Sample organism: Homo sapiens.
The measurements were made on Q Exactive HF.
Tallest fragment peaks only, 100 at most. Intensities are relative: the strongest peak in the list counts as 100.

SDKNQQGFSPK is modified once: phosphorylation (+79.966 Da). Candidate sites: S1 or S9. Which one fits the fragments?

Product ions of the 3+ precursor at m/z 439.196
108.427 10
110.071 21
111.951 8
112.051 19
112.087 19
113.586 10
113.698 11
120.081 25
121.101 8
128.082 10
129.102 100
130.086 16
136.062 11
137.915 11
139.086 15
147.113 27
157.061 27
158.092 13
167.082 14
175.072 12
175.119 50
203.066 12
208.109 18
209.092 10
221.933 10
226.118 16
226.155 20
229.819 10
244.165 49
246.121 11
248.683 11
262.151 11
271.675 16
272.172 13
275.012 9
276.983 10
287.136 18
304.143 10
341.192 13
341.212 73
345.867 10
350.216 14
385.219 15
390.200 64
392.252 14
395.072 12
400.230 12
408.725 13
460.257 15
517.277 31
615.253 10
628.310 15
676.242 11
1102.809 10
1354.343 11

Looking at b2 at 203.066, b5 2+ at 287.136 and y5 at 615.253, the match is with S9, not with S1. Result: site S9, SDKNQQGFS[+79.9663]PK.

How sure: near certain, 99%
Fragment matches: {"Imm-F": 120.08, "y1-H2O": 129.10, "y1-NH3": 130.09, "y1": 147.11, "a2": 175.07, "b2": 203.07, "y2-H2O": 226.16, "y2": 244.17, "b5 2+": 287.14, "y4-H3PO4": 460.26, "y5-H3PO4": 517.28, "y5": 615.25}